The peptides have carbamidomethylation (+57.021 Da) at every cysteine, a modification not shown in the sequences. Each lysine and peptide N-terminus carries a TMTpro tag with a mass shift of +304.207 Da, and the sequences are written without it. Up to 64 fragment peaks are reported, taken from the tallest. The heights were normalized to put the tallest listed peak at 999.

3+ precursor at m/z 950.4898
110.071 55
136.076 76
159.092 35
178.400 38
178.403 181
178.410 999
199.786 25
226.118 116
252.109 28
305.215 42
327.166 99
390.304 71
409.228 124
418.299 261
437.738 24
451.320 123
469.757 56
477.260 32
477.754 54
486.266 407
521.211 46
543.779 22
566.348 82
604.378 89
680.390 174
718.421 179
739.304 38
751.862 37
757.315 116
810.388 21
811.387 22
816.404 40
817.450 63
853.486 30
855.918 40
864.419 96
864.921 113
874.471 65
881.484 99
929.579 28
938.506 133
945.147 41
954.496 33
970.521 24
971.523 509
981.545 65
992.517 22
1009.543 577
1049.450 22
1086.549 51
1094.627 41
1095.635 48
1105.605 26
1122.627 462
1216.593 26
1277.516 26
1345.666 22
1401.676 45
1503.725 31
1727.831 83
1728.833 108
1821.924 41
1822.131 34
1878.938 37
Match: IWNYGAIPQTWEDPGHNDK
Estimated confidence: almost certain, 99%
Other contenders: nothing close
Modifications: only the fixed ones
Chemical formula: C118[13C]14H191N29[15N]4O37
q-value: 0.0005
Protein: Inorganic pyrophosphatase (PPA1, Q15181)
Residues: 91-109
Protein's organism: Homo sapiens
Observed mass: 2848.448 Da
Termini: one end was not made by the enzyme
Order taken from the database: P8-Q9, W11-E12
Fragment ions:
m/z 1009.543: b6
m/z 971.523: y6
m/z 1122.627: b7
m/z 486.266: y6++
m/z 418.299: b1
m/z 718.421: b3
m/z 680.390: y3
m/z 938.506: b5
m/z 409.228: y4++
m/z 451.320: y1
m/z 757.315: PQTWED internal
m/z 226.118: PQ internal
m/z 864.921: y12++ isotope
m/z 1728.833: y12 isotope
m/z 881.484: b4
m/z 327.166: PQT internal
m/z 864.419: y12++
m/z 604.378: b2
m/z 1727.831: y12
m/z 566.348: y2
m/z 136.076: imm Y
m/z 390.304: a1
m/z 874.471: y5
m/z 981.545: a6
m/z 817.450: y4
m/z 110.071: imm H
m/z 477.754: y6-NH3++
m/z 1086.549: y7
m/z 1095.635: a7 isotope
m/z 521.211: WNYG internal
m/z 1401.676: y9
m/z 305.215: tag ion
m/z 1094.627: a7
m/z 751.862: y10++
m/z 1878.938: b13
m/z 159.092: imm W
m/z 954.496: y6-NH3
m/z 477.260: y6-H2O++
m/z 853.486: a4
m/z 252.109: HN internal
m/z 1216.593: y18++
m/z 1105.605: b7-NH3
m/z 437.738: y5++
m/z 543.779: y7++
m/z 811.387: y18+++
m/z 992.517: b6-NH3

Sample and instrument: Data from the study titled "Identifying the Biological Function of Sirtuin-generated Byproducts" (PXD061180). Sample organism: Homo sapiens. Sample details: strain: HCT116; material: cell lysate; extract: soluble fraction after 48-58 °C heat gradient; multiplexed treatments: water control, O-acetyl-ADP-ribose, ADP-ribose, nicotinamide, NAD, AMP (1 mM each). Proteolysis was carried out with trypsin. Fragmentation was carried out by HCD, with Orbitrap Fusion Lumos as the instrument.